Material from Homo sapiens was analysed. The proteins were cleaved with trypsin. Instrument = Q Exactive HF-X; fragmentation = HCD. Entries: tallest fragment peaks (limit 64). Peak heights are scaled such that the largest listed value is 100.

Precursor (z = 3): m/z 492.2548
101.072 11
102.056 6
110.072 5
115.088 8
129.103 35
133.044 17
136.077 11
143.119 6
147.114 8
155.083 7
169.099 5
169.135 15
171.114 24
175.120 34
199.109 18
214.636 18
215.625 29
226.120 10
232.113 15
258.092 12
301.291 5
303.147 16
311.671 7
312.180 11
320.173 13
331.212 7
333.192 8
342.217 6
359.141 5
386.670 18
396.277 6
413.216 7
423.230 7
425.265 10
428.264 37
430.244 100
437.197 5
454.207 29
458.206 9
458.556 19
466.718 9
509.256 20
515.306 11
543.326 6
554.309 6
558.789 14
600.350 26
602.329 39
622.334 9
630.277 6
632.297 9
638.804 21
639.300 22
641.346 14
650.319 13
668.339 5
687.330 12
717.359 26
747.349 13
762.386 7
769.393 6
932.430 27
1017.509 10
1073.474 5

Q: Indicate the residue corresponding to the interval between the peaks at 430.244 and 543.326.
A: The gap equals 113.082 and corresponds to leucine or isoleucine (L/I), which has a residue mass of 113.084.

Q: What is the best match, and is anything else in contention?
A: YRPSQDQGLPASR (99%)

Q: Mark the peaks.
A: imm Q (101.072), imm Y (136.077), y1 (175.120), y4 2+ (215.625), b2-NH3 (303.147), b2 (320.173), y3 (333.192), y4-NH3 (413.216), y4 (430.244), b8-NH3 2+ (458.206), b8 2+ (466.718), y5 (543.326), y6 (600.350), b6 (747.349), b8 (932.430)
Further peaks fit a co-eluting peptide: TPC(cam)VGDKDSSPGVR (3+, m/z 492.24): b2 (199.109), y3 (331.212), b3 (359.141), y4 (428.264), y6 (602.329), y7 (717.359), y10 (1017.509)